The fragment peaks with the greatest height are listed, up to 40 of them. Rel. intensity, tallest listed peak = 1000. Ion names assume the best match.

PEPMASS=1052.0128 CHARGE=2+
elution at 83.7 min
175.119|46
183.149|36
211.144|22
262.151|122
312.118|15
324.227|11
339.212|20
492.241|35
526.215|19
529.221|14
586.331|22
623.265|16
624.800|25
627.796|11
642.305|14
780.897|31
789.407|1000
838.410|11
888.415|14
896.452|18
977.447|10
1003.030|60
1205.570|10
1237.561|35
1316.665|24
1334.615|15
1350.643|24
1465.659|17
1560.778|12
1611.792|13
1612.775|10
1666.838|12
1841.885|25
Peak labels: {"175.119": "y1", "183.149": "internal PI-CO", "211.144": "internal PI", "262.151": "y2", "312.118": "b3", "324.227": "internal PIL", "492.241": "y4", "526.215": "b5", "623.265": "b6", "627.796": "y9++", "780.897": "y12-NH3++", "789.407": "y12++", "838.410": "y13-NH3++", "888.415": "y7-NH3", "896.452": "y14++", "1237.561": "y9-NH3", "1350.643": "y10-NH3", "1560.778": "y12-NH3", "1611.792": "b13", "1841.885": "b15"}
Rank 1: (pyro)-QAEVDPILWYRQETESR (90%)
Chemical formula: C93H139N25O31
Calculated mass: 2102.0069 Da
Cleavages seen: 7 of 16
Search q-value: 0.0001
Neutral mass: 2102.011 Da

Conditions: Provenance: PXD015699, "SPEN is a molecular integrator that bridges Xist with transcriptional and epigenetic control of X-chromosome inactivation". The biological source of the sample is Mus musculus. Recorded for this sample: material: nuclear extract; extract: GFP-trap immunoprecipitate. The peptides come from proteins digested with trypsin. Note that the data were acquired on Q Exactive HF-X with HCD fragmentation.